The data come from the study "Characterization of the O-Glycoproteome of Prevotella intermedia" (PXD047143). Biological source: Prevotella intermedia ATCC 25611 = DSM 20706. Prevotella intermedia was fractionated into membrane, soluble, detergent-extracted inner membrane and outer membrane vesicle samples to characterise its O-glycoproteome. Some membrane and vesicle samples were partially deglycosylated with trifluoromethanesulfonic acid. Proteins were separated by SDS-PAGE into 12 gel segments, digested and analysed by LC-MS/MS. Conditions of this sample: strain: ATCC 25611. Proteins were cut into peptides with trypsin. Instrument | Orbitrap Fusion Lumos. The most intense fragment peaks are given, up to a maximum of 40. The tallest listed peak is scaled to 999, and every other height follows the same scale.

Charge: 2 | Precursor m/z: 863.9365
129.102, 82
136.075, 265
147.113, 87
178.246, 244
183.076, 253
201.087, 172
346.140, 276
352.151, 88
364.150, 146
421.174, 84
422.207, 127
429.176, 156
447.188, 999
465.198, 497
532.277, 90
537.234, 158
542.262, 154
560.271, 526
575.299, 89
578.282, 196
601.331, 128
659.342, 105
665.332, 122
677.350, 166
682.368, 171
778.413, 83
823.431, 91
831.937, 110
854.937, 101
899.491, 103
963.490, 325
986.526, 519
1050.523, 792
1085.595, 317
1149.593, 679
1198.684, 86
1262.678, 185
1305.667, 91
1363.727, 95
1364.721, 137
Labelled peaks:
147.11  y1+ +K
422.21  y3+ +M(ox)Q
537.23  y4+ +D
665.33  y5+ +K
778.41  y6+ +L
963.49  y8+ +GQ
1050.52  y9+ +S
1149.59  y10+ +V
575.30  y10++
1262.68  y11+ +L
1363.73  y12+ +T
682.37  y12++
201.09  b2+ +(ac)-AS
364.15  b3+ +Y
465.20  b4+ +T
578.28  b5+ +L
677.35  b6+ +V
1305.67  b12+
129.10  y1-H2O+
601.33  y5-CH4SO+
899.49  y8-CH4SO+
986.53  y9-CH4SO+
1085.60  y10-CH4SO+
1198.68  y11-CH4SO+
183.08  b2-H2O+
346.14  b3-H2O+
447.19  b4-H2O+
560.27  b5-H2O+
659.34  b6-H2O+
831.94  p-CH4SO++
854.94  p-H2O++
352.15  SYT internal
136.08  Y immonium
1364.72  y12+ isotope
Suggested sequence: (ac)-ASYTLVSGQLKDM(ox)QK
Conf.: 0.85
Other contenders: anything else - 0.15
Formula: C74H123N19O26S; Calculated mass: 1725.8607 Da; Precursor error: -1.3 ppm; Share of listed intensity explained: 91%; Bond coverage: 11 of 14; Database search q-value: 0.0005; Observed mass: 1725.858 Da; Residues the ladder does not order: A1-S2, G8-Q9, M13-Q14